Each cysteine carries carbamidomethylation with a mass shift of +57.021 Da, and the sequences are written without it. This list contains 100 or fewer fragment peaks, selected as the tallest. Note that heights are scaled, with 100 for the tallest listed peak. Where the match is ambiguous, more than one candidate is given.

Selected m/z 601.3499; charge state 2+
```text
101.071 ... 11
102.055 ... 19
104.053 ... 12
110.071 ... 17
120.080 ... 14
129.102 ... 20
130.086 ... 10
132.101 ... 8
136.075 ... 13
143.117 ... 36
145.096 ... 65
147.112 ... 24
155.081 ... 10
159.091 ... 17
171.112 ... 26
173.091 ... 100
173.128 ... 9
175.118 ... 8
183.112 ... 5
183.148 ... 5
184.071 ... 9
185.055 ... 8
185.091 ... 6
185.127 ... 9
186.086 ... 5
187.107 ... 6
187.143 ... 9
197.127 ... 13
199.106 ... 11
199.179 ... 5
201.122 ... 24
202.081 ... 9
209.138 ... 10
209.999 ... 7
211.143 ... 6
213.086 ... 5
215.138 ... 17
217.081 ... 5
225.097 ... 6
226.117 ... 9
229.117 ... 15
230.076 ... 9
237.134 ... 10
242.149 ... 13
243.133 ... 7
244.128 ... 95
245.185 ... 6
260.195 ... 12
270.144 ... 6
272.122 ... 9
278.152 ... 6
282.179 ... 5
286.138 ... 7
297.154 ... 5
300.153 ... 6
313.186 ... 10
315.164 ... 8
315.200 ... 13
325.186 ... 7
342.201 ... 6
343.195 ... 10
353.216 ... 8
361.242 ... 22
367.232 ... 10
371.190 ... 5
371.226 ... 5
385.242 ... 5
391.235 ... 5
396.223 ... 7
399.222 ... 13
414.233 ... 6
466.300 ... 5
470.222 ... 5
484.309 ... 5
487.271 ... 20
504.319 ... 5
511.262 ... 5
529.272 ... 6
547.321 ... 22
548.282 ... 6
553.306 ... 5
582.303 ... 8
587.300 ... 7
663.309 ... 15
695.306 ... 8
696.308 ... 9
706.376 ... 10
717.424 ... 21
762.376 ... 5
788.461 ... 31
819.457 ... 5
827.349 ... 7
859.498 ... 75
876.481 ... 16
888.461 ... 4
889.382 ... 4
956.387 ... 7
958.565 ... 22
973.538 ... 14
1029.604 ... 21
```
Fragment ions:
| m/z | ion |
|---|---|
| 129.102 | y1-H2O |
| 130.086 | y1-NH3 |
| 143.117 | int(AV-CO) |
| 145.096 | a2 |
| 147.112 | y1 |
| 155.081 | b2-H2O |
| 159.091 | imm W |
| 171.112 | int(AV) |
| 173.091 | b2 |
| 187.143 | int(TI-CO) |
| 197.127 | int(TI-H2O) |
| 215.138 | int(TI) |
| 226.117 | b3-H2O |
| 242.149 | int(AAV) |
| 244.128 | b3 |
| 260.195 | y2 |
| 313.186 | int(AAVA) |
| 315.200 | a4 |
| 325.186 | b4-H2O |
| 343.195 | b4 |
| 361.242 | y3 |
| 396.223 | b5-H2O |
| 414.233 | b5 |
| 547.321 | y4 |
| 717.424 | y6 |
| 788.461 | y7 |
| 859.498 | y8 |
| 958.565 | y9 |
| 1029.604 | y10 |
Suggested sequence: TAAVAAGLWTIK
Match probability: 0.99
PTMs: none | Molecular formula: C56H92N14O15 | Error: -1.2 ppm | Matched intensity: 56% | Bond coverage: 9 of 11 | Observed mass: 1200.685 Da | Termini: one end was not made by the enzyme

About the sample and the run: Organism(s): Actinia fragacea. Conditions of this sample: extract: SDT buffer protein extract, trypsin digest. The digest was prepared with trypsin. Fragmentation: HCD; instrument: Q Exactive HF.